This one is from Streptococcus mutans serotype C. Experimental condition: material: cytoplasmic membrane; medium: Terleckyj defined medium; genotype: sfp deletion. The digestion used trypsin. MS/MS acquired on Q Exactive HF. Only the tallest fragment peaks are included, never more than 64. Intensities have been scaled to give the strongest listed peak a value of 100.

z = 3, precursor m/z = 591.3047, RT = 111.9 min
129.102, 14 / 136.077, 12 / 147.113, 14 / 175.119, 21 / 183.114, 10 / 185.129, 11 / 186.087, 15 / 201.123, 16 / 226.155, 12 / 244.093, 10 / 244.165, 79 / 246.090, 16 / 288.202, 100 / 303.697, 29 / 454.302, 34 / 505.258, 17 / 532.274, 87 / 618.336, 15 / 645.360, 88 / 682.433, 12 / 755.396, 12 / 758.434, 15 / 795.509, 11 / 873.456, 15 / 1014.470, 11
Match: VSIGLENADDLIEDLR
Match confidence: probable, 90%
Molecular formula: C75H126N20O29
Monoisotopic mass: 1770.9000 Da
Matched intensity: 57%
Cleavages seen: 6 of 15
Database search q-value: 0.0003
Source protein: O-acetylhomoserine sulfhydrylase (cysD, Q8DTY7)
Residues: 416-431
Protein's organism: Streptococcus mutans
Measured neutral mass: 1770.892 Da
Stretches of unproven order: V1-D9, E13-D14
Peak assignments: 175.12 [y1], 288.20 [y2], 532.27 [y4], 645.36 [y5], 758.43 [y6], 873.46 [y7], 1014.47 [b10], 183.11 [internal SI-18], 186.09 [internal NA], 201.12 [internal SI], 244.09 [internal EN]